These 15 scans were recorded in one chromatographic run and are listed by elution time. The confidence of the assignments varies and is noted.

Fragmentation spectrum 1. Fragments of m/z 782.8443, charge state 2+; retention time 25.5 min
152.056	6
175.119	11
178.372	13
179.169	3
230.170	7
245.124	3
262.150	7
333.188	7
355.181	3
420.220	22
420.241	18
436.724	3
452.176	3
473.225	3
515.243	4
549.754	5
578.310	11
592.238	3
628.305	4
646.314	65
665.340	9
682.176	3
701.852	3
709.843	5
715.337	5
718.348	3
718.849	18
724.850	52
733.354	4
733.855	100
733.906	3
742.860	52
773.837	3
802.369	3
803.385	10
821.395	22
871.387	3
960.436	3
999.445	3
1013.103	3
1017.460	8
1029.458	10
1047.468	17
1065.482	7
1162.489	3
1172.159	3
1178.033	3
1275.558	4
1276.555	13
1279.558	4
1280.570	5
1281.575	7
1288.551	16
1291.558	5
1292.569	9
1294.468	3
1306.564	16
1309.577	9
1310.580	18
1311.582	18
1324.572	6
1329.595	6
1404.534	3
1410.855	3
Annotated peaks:
- 175.12: y1
- 245.12: y2-NH3
- 262.15: y2
- 333.19: y3
- 420.22: y4
- 420.24: b1
- 578.31: b3
- 628.31: y6-H2O
- 646.31: y6
- 665.34: b4
- 715.34: y7-H3PO4
- 733.86: parent-H3PO4(2+)
- 773.84: parent-H2O(2+)
- 802.37: y8-H3PO4
- 821.40: b6-H3PO4
- 960.44: y10-H3PO4
- 1047.47: y11-H3PO4
Peptide call: [+304.2071]-DSASSS[+79.9663]PESASR
Probability: 70%
Could also be: [+304.2071]-DSASS[+79.9663]SPESASR, 30%
Positional isomers that this scan does not fully resolve.
Organism: Mus musculus

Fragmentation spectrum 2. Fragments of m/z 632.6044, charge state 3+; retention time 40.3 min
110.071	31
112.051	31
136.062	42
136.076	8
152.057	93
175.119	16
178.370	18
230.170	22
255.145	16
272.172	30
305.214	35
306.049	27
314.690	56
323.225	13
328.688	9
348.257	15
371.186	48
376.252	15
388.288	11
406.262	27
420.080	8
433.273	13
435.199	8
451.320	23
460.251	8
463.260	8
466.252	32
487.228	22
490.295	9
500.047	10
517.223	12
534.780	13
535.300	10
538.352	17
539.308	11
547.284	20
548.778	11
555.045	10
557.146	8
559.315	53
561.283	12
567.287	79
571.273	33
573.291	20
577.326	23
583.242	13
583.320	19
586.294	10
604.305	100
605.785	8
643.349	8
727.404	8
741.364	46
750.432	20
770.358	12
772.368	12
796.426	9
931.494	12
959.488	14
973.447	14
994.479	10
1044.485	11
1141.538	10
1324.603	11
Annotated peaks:
- 110.07: imm(H)
- 136.08: imm(Y)
- 175.12: y1
- 255.15: y2-NH3
- 272.17: y2
- 305.21: tag ion
- 348.26: a1
- 371.19: y7(2+)
- 376.25: b1
- 433.27: b2
- 460.25: y4
- 487.23: y9-H3PO4(2+)
- 490.30: b3
- 547.28: y5
- 559.32: b4-H3PO4
- 571.27: y11-H3PO4(2+)
- 586.29: y6-H2O
- 604.31: y6
- 727.40: b6-H3PO4
- 741.36: y7
- 973.45: y9-H3PO4
- 1044.49: y10-H3PO4
- 1141.54: y11-H3PO4
Peptide call: [+304.2071]-AGGS[+79.9663]PAS[+79.9663]YHGSTSPR
Probability: 99%
Modifications: a TMTpro tag on the N-terminus, phosphorylation on S4 and phosphorylation on S7; Monoisotopic mass: 1894.7937 Da; Backbone bonds with an ion: 9 of 14; Organism: Mus musculus

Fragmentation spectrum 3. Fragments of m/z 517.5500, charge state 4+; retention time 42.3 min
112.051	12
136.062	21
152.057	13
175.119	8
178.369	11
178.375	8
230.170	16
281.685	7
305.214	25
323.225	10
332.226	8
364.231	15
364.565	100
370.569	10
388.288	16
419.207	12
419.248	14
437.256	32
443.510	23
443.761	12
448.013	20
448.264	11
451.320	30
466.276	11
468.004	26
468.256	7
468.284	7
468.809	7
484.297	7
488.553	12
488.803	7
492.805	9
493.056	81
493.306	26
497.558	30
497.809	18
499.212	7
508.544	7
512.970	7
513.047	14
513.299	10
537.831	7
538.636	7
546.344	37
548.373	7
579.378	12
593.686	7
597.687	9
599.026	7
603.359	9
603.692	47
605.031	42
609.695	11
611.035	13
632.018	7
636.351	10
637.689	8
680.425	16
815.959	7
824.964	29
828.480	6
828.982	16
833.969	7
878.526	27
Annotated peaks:
- 281.69: y2-NH3(2+)
- 305.21: tag ion
- 451.32: y1
- 493.06: parent-H3PO4(4+)
- 493.31: parent-H3PO4(4+) 13C
- 513.05: parent-H2O(4+)
- 513.30: parent-NH3(4+)
- 546.34: b4-H3PO4(2+)
- 579.38: y2
- 680.43: y3
- 878.53: y5
Peptide call: [+304.2071]-REK[+304.2071]S[+79.9663]PTTQK[+304.2071]
Probability: 99%
Modifications: a TMTpro tag on the N-terminus, a TMTpro tag on K3, phosphorylation on S4 and a TMTpro tag on K9; Monoisotopic mass: 2066.1707 Da; Backbone bonds with an ion: 4 of 8

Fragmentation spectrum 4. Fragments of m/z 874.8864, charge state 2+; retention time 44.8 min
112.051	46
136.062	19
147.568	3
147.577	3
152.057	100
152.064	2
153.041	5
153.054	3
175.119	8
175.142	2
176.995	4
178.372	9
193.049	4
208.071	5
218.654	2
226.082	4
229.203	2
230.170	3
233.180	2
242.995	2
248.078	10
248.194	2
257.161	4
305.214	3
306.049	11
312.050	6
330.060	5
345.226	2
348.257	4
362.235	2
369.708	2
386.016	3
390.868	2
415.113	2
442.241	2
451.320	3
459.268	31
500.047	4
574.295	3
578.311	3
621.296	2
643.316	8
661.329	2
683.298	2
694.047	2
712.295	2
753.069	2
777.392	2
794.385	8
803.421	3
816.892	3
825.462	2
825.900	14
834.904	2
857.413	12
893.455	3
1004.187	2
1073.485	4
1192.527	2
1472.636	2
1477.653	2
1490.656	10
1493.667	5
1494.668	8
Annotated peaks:
- 175.12: y1
- 257.16: y2-NH3
- 305.21: tag ion
- 345.23: y3
- 362.24: b1
- 442.24: y5-NH3
- 459.27: y5
- 574.30: y6
- 578.31: b3
- 643.32: y7-H3PO4
- 794.39: b5
- 825.90: parent-H3PO4(2+)
- 857.41: y9-H3PO4
- 893.46: b6
- 1073.49: y11-H3PO4
- 1192.53: b9-H3PO4
Peptide call: [+304.2071]-GSETDVDS[+79.9663]DGGAVR
Probability: 99%
Modifications: a TMTpro tag on the N-terminus and phosphorylation on S8; Monoisotopic mass: 1747.7586 Da; Backbone bonds with an ion: 8 of 13; Organism: Mus musculus

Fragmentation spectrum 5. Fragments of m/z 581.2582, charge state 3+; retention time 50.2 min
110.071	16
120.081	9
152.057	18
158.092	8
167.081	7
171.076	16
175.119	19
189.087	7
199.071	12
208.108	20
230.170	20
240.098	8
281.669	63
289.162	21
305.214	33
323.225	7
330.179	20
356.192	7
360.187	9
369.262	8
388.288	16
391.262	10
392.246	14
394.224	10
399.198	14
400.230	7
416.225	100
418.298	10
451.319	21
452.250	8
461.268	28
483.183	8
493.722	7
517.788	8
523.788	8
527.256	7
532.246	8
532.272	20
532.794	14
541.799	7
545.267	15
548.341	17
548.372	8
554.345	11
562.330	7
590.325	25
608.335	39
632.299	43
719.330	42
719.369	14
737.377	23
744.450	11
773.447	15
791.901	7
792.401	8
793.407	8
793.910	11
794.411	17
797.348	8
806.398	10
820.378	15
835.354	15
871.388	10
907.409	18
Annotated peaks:
- 120.08: imm(F)
- 158.09: y1-NH3
- 175.12: y1
- 305.21: tag ion
- 392.25: b1
- 399.20: y4-NH3
- 416.23: y4
- 461.27: b2-H3PO4
- 527.26: y5-H2O
- 545.27: y5
- 608.34: b3-H3PO4
- 632.30: y6
- 719.33: y7
- 737.38: b4-H3PO4
- 820.38: y8
- 835.35: b4
- 907.41: y9
Peptide call: [+304.2071]-SS[+79.9663]FESTSSEPSGR
Probability: 98%
Modifications: a TMTpro tag on the N-terminus and phosphorylation on S2; Monoisotopic mass: 1740.7528 Da; Backbone bonds with an ion: 8 of 12; Organism: Mus musculus

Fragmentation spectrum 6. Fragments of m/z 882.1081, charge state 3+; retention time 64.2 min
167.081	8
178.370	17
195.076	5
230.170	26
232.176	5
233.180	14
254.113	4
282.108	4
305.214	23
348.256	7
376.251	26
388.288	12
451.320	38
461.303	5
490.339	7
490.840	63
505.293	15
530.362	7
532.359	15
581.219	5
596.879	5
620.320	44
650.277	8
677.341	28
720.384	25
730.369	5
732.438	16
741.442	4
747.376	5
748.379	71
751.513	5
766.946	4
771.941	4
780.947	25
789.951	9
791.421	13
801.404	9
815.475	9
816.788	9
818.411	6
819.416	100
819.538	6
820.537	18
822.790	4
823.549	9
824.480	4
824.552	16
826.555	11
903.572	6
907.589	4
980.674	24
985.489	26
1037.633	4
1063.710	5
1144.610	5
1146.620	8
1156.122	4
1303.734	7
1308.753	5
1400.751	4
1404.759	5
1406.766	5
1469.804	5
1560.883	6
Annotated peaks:
- 305.21: tag ion
- 348.26: a1
- 376.25: b1
- 451.32: y1
- 490.84: y3(2+)
- 505.29: b2
- 530.36: internal PK[+304.2071]
- 532.36: y4-H3PO4(2+)
- 596.88: y5-H3PO4(2+)
- 620.32: b3
- 677.34: b4
- 720.38: a5
- 730.37: b5-H2O
- 732.44: y8-H3PO4(2+)
- 748.38: b5
- 791.42: a6
- 801.40: b6-H2O
- 819.42: b6
- 980.67: y3
- 985.49: b8-H3PO4
- 1063.71: y4-H3PO4
Peptide call: [+304.2071]-AEDGAAPS[+79.9663]PSSET[+79.9663]PK[+304.2071]K[+304.2071]
Probability: 98%
Modifications: a TMTpro tag on the N-terminus, phosphorylation on S8, phosphorylation on T13, a TMTpro tag on K15 and a TMTpro tag on K16; Monoisotopic mass: 2643.3016 Da; Backbone bonds with an ion: 8 of 15; Organism: Mus musculus

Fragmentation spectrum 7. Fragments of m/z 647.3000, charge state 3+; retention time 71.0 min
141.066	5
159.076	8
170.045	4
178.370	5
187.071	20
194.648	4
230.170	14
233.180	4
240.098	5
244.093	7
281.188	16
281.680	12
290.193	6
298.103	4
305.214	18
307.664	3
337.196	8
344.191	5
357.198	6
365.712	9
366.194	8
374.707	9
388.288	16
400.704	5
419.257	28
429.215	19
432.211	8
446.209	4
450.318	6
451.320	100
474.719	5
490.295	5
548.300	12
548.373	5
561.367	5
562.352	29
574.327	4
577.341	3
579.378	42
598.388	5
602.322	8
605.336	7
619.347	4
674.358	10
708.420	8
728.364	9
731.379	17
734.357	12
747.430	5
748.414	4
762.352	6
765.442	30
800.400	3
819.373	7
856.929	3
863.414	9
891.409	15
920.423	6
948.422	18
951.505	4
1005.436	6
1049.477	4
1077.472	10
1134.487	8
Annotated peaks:
- 159.08: internal GE-CO
- 187.07: internal GE
- 244.09: internal GEG
- 281.68: y2-NH3(2+)
- 290.19: y2(2+)
- 305.21: tag ion
- 419.26: b1
- 451.32: y1
- 561.37: y2-H2O
- 562.35: y2-NH3
- 577.34: a2
- 579.38: y2
- 605.34: b2
- 674.36: b3-H3PO4
- 708.42: y3
- 731.38: b4-H3PO4
- 747.43: y4-H2O
- 748.41: y4-NH3
- 765.44: y4
- 891.41: b5-H3PO4
- 951.51: y6
- 1077.47: b7-H3PO4
- 1134.49: b8-H3PO4
Peptide call: [+304.2071]-NWS[+79.9663]GC[+57.0215]GEGEQK[+304.2071]
Probability: 99%
Modifications: a TMTpro tag on the N-terminus, phosphorylation on S3, carbamidomethylation on C5 and a TMTpro tag on K11; Monoisotopic mass: 1938.8792 Da; Backbone bonds with an ion: 7 of 10; Organism: Mus musculus

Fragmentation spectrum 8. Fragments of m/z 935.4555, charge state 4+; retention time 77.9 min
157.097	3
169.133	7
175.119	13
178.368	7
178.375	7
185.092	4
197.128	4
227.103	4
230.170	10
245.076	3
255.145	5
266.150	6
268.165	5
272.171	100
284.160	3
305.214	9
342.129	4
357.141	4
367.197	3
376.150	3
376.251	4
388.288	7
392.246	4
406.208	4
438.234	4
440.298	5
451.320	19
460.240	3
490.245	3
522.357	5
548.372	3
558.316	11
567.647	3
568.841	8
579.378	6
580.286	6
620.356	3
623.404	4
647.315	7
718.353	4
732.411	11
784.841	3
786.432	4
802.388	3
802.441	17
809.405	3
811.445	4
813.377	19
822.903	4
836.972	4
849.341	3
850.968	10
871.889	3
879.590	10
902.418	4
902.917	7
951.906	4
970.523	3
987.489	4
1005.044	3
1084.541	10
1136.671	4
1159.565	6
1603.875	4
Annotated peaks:
- 157.10: internal SP-CO
- 175.12: y1
- 185.09: internal SP
- 255.15: y2-NH3
- 266.15: internal PPA
- 272.17: y2
- 305.21: tag ion
- 357.14: internal PSGD
- 367.20: internal PPAT
- 376.15: internal PYD
- 376.25: b1
- 438.23: internal PPATA
- 440.30: b3(2+)
- 568.84: b5(2+)
- 647.32: y5
- 718.35: y6
- 732.41: b8(2+)
- 802.44: b10-H3PO4(2+)
- 850.97: b11-H3PO4(2+)
- 879.59: b3
- 970.52: b14-H3PO4(2+)
- 987.49: y9
- 1084.54: y10
- 1136.67: b5
- 1603.88: b10-H3PO4
Peptide call: [+304.2071]-AAK[+304.2071]PC[+57.0215]PTEAS[+79.9663]PPAASPSGDSSPPATAPYDPR
Probability: 80%

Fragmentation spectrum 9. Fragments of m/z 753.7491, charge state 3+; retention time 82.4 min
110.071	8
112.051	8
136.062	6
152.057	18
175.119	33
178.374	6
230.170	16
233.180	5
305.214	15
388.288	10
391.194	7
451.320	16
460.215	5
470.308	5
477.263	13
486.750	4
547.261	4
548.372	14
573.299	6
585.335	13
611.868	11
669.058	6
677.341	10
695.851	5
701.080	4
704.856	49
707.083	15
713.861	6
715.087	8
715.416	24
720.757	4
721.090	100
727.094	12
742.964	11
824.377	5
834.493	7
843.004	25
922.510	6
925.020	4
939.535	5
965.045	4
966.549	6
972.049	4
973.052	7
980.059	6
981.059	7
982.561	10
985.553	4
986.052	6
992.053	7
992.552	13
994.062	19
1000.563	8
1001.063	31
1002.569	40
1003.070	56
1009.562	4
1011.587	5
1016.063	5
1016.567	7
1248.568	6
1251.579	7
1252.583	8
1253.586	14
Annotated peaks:
- 175.12: y1
- 305.21: tag ion
- 391.19: y3
- 460.22: y4-H3PO4
- 477.26: b2
- 573.30: y5-H3PO4
- 611.87: b6(2+)
- 677.34: b4
- 721.09: parent-H3PO4(3+)
- 742.96: y10-H3PO4(2+)
- 939.54: y8-H3PO4
Peptide call: [+304.2071]-GDAEIK[+304.2071]PLRLS[+79.9663]SER
Probability: 90%
Could also be: [+304.2071]-GDAEIK[+304.2071]PLRLSS[+79.9663]ER, 5%
Positional isomers that this scan does not fully resolve.
Modifications: a TMTpro tag on the N-terminus, a TMTpro tag on K6 and phosphorylation on S11; Monoisotopic mass: 2258.2281 Da; Backbone bonds with an ion: 5 of 13; Organism: Mus musculus

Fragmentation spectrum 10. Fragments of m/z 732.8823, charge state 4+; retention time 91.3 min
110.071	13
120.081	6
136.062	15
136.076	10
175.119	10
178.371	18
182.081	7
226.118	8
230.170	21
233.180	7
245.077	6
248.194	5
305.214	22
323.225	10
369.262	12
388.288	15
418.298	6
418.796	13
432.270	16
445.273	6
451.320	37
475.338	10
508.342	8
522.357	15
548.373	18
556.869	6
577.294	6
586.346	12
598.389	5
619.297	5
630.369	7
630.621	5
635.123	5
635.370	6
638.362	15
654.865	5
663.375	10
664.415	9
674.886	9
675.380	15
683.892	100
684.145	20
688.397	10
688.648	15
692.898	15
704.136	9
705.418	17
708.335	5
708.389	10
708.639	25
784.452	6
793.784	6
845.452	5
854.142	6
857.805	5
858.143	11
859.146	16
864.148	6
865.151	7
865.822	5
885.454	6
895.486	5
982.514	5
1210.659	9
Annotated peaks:
- 120.08: imm(F)
- 136.08: imm(Y)
- 305.21: tag ion
- 369.26: b1(2+)
- 418.80: b2(2+)
- 451.32: y1
- 475.34: b3(2+)
- 556.87: b4(2+)
- 598.39: y2
- 664.42: b6(2+)
- 708.39: parent-H3PO4(4+)
- 708.64: parent-H3PO4(4+) 13C
- 784.45: y4
- 895.49: y5-H2O
- 982.51: y6-H3PO4
Peptide call: [+304.2071]-K[+304.2071]VIYSQPS[+79.9663]TRS[+79.9663]EGEFK[+304.2071]
Probability: 60%
Could also be: [+304.2071]-K[+304.2071]VIYSQPST[+79.9663]RS[+79.9663]EGEFK[+304.2071], 25%; [+304.2071]-K[+304.2071]VIYSQPS[+79.9663]T[+79.9663]RSEGEFK[+304.2071], 10%
Positional isomers that this scan does not fully resolve.
Organism: Mus musculus

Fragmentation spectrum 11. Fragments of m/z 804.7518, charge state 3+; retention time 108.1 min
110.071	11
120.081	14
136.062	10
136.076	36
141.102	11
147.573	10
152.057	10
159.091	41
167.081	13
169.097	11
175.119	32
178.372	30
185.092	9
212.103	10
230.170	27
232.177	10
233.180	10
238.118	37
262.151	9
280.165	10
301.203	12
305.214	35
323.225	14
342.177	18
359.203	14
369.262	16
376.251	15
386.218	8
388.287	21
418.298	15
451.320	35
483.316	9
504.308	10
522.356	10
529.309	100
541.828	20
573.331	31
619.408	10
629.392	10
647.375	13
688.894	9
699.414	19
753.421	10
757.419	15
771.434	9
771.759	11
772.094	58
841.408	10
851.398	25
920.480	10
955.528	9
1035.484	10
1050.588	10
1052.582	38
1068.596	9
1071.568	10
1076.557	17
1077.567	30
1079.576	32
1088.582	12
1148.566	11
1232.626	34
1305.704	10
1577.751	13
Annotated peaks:
- 120.08: imm(F)
- 136.08: imm(Y)
- 175.12: y1
- 262.15: y2
- 305.21: tag ion
- 342.18: y3-NH3
- 359.20: y3
- 369.26: b1(2+)
- 529.31: y5
- 541.83: b4-H3PO4(2+)
- 647.38: b6-H3PO4(2+)
- 757.42: y7
- 772.09: parent-H3PO4(3+)
- 920.48: y8
- 1232.63: y11
- 1577.75: y14-H3PO4
Peptide call: [+304.2071]-K[+304.2071]FS[+79.9663]EPNTYIDGLPSR
Probability: 99%
Modifications: a TMTpro tag on the N-terminus, a TMTpro tag on K1 and phosphorylation on S3; Monoisotopic mass: 2411.2383 Da; Backbone bonds with an ion: 8 of 14; Organism: Mus musculus

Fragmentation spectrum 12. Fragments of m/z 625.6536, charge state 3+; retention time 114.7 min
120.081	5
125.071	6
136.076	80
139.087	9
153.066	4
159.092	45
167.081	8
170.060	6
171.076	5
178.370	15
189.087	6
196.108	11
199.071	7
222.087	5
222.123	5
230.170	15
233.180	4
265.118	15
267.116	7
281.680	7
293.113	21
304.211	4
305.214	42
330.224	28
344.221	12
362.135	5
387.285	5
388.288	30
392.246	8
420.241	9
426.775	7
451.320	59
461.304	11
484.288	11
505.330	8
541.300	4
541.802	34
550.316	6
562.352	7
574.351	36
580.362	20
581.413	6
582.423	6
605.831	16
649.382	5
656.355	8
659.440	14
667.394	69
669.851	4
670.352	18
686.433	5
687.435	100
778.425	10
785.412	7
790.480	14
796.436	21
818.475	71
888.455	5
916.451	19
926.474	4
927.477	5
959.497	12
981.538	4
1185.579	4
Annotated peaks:
- 136.08: imm(Y)
- 265.12: internal YE-CO
- 281.68: y2-H2O(2+)
- 293.11: internal YE
- 305.21: tag ion
- 392.25: b1
- 451.32: y1
- 505.33: b2
- 562.35: y2-H2O
- 574.35: b3-H3PO4
- 580.36: y2
- 649.38: y3-H2O
- 667.39: y3
- 687.44: b4-H3PO4
- 778.43: y4-H2O
- 785.41: b4
- 796.44: y4
- 818.48: b5-H3PO4
- 888.46: a5
- 916.45: b5
- 959.50: y5
- 981.54: b6-H3PO4
Peptide call: [+304.2071]-SLS[+79.9663]LMYESEK[+304.2071]
Probability: 99%
Modifications: a TMTpro tag on the N-terminus, phosphorylation on S3 and a TMTpro tag on K10; Monoisotopic mass: 1873.9394 Da; Backbone bonds with an ion: 8 of 9; Organism: Mus musculus

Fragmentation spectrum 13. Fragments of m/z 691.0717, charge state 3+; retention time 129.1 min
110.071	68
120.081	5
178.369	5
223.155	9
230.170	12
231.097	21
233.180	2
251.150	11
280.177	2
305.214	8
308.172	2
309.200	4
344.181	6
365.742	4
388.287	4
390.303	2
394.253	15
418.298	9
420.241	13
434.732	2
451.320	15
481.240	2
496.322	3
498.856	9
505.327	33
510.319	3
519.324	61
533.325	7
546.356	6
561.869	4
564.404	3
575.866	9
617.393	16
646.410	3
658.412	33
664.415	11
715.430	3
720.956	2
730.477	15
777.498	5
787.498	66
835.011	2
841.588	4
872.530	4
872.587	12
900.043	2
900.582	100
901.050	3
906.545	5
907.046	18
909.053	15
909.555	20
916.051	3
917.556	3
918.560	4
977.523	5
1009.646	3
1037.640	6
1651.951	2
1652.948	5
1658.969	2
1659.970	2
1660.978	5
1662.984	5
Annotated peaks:
- 120.08: imm(F)
- 305.21: tag ion
- 420.24: b1
- 451.32: y1
- 498.86: y3(2+)
- 505.33: a2
- 533.33: b2
- 564.40: y2
- 646.41: b3
- 658.41: parent-H3PO4(3+)
- 664.42: y6-H3PO4(2+)
- 715.43: b4-H3PO4
- 720.96: y7-H3PO4(2+)
- 777.50: y8-H3PO4(2+)
- 977.52: b6-H3PO4
Peptide call: [+304.2071]-DILS[+79.9663]FDK[+304.2071]IK[+304.2071]
Probability: 99%
Modifications: a TMTpro tag on the N-terminus, phosphorylation on S4, a TMTpro tag on K7 and a TMTpro tag on K9; Monoisotopic mass: 2070.1948 Da; Backbone bonds with an ion: 6 of 8; Organism: Mus musculus

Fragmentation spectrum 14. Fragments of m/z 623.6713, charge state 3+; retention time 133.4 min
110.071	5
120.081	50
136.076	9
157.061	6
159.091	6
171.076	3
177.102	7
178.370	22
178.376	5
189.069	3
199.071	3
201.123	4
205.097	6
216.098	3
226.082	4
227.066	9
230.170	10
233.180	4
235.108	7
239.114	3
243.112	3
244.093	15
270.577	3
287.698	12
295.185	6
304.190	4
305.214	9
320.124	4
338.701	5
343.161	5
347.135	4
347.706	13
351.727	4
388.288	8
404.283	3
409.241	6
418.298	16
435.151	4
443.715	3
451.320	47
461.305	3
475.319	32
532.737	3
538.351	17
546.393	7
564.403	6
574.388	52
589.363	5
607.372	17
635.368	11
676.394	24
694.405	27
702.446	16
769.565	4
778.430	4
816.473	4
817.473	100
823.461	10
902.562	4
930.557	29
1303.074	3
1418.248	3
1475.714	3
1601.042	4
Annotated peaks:
- 120.08: imm(F)
- 216.10: internal QD-CO
- 235.11: internal FS
- 244.09: internal QD
- 304.19: y3-H3PO4(2+)
- 305.21: tag ion
- 343.16: internal VQD
- 347.71: y4-H3PO4(2+)
- 418.30: b1
- 451.32: y1
- 475.32: b2
- 538.35: y2
- 546.39: a3
- 574.39: b3
- 607.37: y3-H3PO4
- 694.41: y4-H3PO4
- 702.45: b4
- 817.47: b5
- 902.56: a6
- 930.56: b6
Peptide call: [+304.2071]-LGVQDLFSS[+79.9663]SK[+304.2071]
Probability: 95%
Modifications: a TMTpro tag on the N-terminus, phosphorylation on S9 and a TMTpro tag on K11; Monoisotopic mass: 1867.9942 Da; Backbone bonds with an ion: 8 of 10

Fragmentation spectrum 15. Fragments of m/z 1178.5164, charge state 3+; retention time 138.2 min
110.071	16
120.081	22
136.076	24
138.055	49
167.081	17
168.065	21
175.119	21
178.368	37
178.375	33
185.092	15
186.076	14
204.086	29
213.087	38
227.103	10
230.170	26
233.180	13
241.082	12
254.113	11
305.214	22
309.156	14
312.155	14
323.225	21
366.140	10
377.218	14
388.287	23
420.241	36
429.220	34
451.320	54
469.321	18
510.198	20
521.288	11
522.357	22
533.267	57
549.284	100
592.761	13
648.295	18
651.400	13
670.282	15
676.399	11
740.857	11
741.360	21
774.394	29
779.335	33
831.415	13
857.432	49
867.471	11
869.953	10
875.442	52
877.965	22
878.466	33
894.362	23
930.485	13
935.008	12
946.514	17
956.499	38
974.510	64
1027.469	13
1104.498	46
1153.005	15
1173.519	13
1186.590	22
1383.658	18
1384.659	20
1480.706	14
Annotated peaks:
- 120.08: imm(F)
- 167.08: internal PS-H2O
- 175.12: y1
- 185.09: internal PS
- 213.09: internal PD
- 227.10: internal EP
- 305.21: tag ion
- 312.16: internal VPD
- 420.24: b1
- 521.29: a2
- 533.27: y4
- 549.28: b2
- 648.30: y5
- 740.86: y13-H3PO4(2+)
- 774.39: b4
- 779.34: y6
- 857.43: b5-H2O
- 875.44: b5
- 894.36: y7
- 946.51: a6
- 956.50: b6-H2O
- 974.51: b6
- 1104.50: y9
- 1173.52: y10-H3PO4
- 1186.59: b8
- 1383.66: y12-H3PO4
- 1384.66: y12-H3PO4 13C
- 1480.71: y13-H3PO4
Peptide call: [+304.2071]-DEPQTVPDVPSFGDS[+79.9663]PPLS[+79.9663]PIDMDTQER
Probability: 80%
Could also be: [+304.2071]-DEPQTVPDVPS[+79.9663]FGDSPPLS[+79.9663]PIDMDTQER, 15%
Positional isomers that this scan does not fully resolve.
Organism: Mus musculus

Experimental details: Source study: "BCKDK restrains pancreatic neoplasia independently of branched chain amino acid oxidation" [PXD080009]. Taxonomy: Mus musculus. Sample conditions: material: pancreas tissue; extract: phosphopeptide enrichment (Fe-NTA). The proteins had been digested by trypsin. MS2 spectra: HCD, acquired on Orbitrap Fusion Lumos.